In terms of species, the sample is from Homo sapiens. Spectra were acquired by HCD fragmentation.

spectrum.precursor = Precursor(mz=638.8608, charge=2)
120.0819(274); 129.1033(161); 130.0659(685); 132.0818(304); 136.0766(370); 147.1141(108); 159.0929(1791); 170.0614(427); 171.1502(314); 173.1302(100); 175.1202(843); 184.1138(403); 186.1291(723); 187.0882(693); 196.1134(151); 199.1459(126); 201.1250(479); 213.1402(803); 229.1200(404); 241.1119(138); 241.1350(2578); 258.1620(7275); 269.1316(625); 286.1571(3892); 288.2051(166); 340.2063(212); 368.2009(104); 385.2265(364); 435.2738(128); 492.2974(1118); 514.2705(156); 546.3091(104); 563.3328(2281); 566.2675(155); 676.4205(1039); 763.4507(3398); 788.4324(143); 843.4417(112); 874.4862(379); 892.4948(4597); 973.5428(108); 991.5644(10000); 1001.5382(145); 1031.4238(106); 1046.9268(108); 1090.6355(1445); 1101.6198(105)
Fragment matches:
y1	175.1202
y2	288.2051
y3	435.2738
y4	492.2974
y5	563.3328
y6	676.4205
y7	763.4507
y8	892.4948
y9	991.5644
y10	1090.6355
b2	286.1571
b3	385.2265
b4	514.2705
y5-17	546.3091
y8-18	874.4862
a2	258.1620
int VV-28	171.1502
int SI-28	173.1302
int VV	199.1459
int SI	201.1250
int VE	229.1200
imm F	120.0819
imm W	159.0929
Top candidate: WVVESIAGFLR
Estimated probability: 99%
Formula: C61H93N15O15
Calculated monoisotopic mass: 1275.6976 Da
Error: +7.4 ppm
Cleavages seen: 10 of 10
Source protein: Cilia- and flagella-associated protein 36 (CFAP36, Q96G28)
Protein positions: 11-21
Observed mass: 1275.707 Da